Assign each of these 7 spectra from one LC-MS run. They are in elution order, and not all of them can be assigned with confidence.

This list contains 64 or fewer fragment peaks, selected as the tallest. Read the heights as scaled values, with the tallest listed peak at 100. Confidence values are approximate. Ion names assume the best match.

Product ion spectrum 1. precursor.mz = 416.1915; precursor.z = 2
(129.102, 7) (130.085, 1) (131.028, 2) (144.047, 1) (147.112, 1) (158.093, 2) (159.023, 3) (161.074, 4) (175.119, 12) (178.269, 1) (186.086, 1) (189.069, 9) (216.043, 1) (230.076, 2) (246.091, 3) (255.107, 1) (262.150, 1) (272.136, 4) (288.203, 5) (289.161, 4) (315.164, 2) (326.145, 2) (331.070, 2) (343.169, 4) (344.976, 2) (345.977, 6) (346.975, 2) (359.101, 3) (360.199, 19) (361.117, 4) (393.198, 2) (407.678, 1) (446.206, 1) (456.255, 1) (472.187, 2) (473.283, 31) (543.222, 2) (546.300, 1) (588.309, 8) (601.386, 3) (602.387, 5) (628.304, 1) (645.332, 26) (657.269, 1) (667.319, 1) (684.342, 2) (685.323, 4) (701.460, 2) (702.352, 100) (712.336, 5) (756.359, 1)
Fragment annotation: no assignments
Possible sequences: unknown

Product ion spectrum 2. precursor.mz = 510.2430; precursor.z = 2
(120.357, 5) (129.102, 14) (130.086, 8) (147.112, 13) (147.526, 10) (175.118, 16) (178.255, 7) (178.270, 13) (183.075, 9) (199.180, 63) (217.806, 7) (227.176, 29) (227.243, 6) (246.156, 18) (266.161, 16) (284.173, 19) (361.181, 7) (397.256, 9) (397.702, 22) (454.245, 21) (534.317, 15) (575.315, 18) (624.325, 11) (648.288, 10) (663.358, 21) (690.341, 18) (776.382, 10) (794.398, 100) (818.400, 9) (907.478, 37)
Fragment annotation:
175.12	y1 +R
246.16	y2 +A
361.18	y3 +D
575.32	y5 +TL
690.34	y6 +D
818.40	y7 +Q
183.08	b2-H2O
Possible sequences:
  EAQDTLDAR as its M+1 isotope | 0.99
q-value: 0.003
Protein: Peroxisomal ATPase PEX1 (Pex1, Q5BL07)

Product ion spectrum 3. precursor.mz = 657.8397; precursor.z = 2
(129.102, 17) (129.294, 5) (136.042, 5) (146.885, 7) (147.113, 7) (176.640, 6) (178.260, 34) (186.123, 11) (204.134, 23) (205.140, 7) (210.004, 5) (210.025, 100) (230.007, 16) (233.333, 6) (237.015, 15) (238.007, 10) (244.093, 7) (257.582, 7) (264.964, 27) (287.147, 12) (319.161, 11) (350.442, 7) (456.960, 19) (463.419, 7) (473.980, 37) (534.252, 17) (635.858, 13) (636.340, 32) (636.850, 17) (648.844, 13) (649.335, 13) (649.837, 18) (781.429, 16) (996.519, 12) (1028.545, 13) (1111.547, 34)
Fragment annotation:
147.11	y1 +K
204.13	y2 +G
319.16	y3 +D
534.25	y5 +SQ
1028.55	y10
287.15	b2 +(carb)-SR
781.43	b7
996.52	b9 +SQ
1111.55	b10 +D
129.10	y1-H2O
186.12	y2-H2O
648.84	p-H2O(2+)
649.34	p-NH3(2+)
649.84	p-NH3(2+) isotope
Possible sequences:
  (carb)-SRPLNAVSQDGK | 0.35
  other | 0.65

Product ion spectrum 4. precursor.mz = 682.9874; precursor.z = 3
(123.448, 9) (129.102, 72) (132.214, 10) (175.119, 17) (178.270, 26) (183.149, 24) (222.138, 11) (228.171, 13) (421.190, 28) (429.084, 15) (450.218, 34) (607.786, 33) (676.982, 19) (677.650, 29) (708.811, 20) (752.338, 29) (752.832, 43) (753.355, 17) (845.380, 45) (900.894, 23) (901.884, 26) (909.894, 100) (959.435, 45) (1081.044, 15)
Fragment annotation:
175.12	y1 +R
450.22	y7(2+)
607.79	y10(2+) +TVD
708.81	y12(2+) +SD
752.34	y13(2+) +S
845.38	y14(2+) +W
909.89	y15(2+) +E
959.44	y16(2+) +V
228.17	b2 +KV
900.89	y15-H2O(2+)
676.98	p-NH3(3+)
Possible sequences:
  KVEWSSDTVDNEHMGRR as its M+1 isotope | 0.99
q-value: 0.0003
Protein: E3 ubiquitin-protein ligase PPP1R11 (Ppp1r11, Q8K1L5)

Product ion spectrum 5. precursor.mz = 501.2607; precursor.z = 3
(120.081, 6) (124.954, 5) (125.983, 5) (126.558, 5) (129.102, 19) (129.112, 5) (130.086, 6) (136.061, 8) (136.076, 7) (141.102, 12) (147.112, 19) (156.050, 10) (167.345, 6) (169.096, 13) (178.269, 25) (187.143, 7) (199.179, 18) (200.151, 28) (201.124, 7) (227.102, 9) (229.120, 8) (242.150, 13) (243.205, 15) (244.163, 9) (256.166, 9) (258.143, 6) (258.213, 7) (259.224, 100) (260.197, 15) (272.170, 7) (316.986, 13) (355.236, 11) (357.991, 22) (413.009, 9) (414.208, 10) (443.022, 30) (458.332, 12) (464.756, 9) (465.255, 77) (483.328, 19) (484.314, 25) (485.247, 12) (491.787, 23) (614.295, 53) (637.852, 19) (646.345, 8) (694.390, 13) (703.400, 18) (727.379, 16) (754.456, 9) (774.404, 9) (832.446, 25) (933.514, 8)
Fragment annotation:
147.11	y1 +K
646.35	y5
774.40	y6 +Q
414.21	b3 +RQE
485.25	b4 +A
614.30	b5 +E
727.38	b6 +L
129.10	y1-H2O
130.09	y1-NH3
258.14	y2-NH3
129.11	a1
Possible sequences:
  RQEAELQELEQK as its M+1 isotope | 0.99
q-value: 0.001
Protein: Testis-specific serine kinase substrate (Tsks, O54887)

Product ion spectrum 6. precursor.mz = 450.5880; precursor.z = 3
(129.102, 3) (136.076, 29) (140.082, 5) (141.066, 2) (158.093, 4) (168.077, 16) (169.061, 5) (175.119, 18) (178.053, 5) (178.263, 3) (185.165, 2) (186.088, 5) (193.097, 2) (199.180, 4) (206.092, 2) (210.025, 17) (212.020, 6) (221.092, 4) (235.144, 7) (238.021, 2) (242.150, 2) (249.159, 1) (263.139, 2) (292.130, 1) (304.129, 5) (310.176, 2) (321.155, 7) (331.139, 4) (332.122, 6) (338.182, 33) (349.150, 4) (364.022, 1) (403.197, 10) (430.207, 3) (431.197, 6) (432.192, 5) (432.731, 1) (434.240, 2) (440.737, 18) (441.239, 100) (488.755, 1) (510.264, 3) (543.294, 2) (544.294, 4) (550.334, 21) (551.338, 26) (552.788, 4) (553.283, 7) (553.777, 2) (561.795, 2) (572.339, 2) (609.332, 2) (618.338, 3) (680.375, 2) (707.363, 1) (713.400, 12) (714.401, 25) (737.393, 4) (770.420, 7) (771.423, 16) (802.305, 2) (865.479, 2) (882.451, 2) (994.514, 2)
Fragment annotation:
310.18	y2 +YK
865.48	y7
994.51	y8 +E
561.80	y9(2+) +Q
618.34	y10(2+) +L
129.10	y1-H2O
488.76	y8-H2O(2+)
552.79	y9-H2O(2+)
553.28	y9-NH3(2+)
609.33	y10-H2O(2+)
199.18	a2
136.08	imm Y
Possible sequences:
  ILQEAEKLNYK as its M+1 isotope | 0.75
  other | 0.25

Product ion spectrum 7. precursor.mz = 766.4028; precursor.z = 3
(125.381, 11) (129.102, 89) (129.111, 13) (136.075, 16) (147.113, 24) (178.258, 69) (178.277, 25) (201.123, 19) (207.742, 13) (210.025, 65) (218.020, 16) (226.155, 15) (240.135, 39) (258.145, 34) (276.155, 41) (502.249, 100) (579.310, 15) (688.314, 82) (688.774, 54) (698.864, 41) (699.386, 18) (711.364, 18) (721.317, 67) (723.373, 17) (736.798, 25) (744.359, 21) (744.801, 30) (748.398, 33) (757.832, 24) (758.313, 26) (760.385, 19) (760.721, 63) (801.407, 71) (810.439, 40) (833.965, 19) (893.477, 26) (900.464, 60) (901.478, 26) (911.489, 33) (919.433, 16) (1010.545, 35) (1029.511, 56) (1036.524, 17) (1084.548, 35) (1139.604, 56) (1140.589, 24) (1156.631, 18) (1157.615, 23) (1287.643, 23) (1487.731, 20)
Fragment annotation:
147.11	y1 +K
276.16	y2 +E
502.25	y4 +PE
688.31	y6 +GE
801.41	y7 +I
900.46	y8 +V
1029.51	y9 +E
1157.62	y10 +K
579.31	y10(2+)
1084.55	y20(2+)
723.37	y20(3+)
226.16	b2 +KP
711.36	b7
810.44	b8 +V
911.49	b9 +T
1010.55	b10 +V
1139.60	b11 +E
698.86	b13(2+) +KE
748.40	b14(2+) +V
129.10	y1-H2O
258.15	y2-H2O
1140.59	y10-NH3
833.97	y15-H2O(2+)
893.48	b9-H2O
760.39	p-NH3(3+)
201.12	VT internal
760.72	p-NH3(3+) isotope
Possible sequences:
  KPGEAEVVTVEKEVIGEPEEK as its M+1 isotope | 0.99
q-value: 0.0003
Protein: Calmegin (Clgn, P52194)

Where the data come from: In terms of species, the sample is from Mus musculus. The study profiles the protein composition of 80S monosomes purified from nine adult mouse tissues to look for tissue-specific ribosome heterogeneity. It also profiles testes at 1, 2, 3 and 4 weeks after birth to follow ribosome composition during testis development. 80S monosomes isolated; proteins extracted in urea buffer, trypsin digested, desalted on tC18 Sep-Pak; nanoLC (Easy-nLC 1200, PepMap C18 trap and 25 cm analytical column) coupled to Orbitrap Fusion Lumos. Experimental condition: material: testis; time: adult; extract: 80S ribosome (monosome) proteins. enzyme=trypsin. Spectra were acquired by HCD fragmentation; the instrument was Orbitrap Fusion Lumos.